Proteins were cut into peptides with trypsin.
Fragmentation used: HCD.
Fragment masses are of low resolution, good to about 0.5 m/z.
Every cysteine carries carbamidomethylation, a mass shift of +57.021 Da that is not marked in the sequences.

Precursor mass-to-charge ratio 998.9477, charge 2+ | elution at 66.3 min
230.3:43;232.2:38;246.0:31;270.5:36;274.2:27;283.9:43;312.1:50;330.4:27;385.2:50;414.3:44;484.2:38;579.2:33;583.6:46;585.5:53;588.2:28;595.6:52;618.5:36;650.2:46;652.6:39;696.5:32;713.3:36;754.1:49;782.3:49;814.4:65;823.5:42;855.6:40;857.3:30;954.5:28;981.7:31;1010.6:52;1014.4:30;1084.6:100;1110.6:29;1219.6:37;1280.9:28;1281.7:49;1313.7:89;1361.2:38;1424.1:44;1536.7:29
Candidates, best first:
1) VPSGLDDGGDPAGYTEYAGR 0.90
Mods: none; Theoretical neutral mass: 1995.8810 Da; Precursor mass error: -0.1 ppm; Backbone bonds with an ion: 7 of 19; Protein: Cell division protein FtsA (ftsA, Q9RWN6); Neutral mass: 1995.881 Da; Stretches of unproven order: V1-S3, G4-D7, G8-D10, A12-Y14, E16-A18, G19-R20
Fragment annotation:
232.2: y2
595.6: y5
696.5: y6
1084.6: y10
1313.7: y13
857.3: y17²⁺
1010.6: b11
1110.6: a13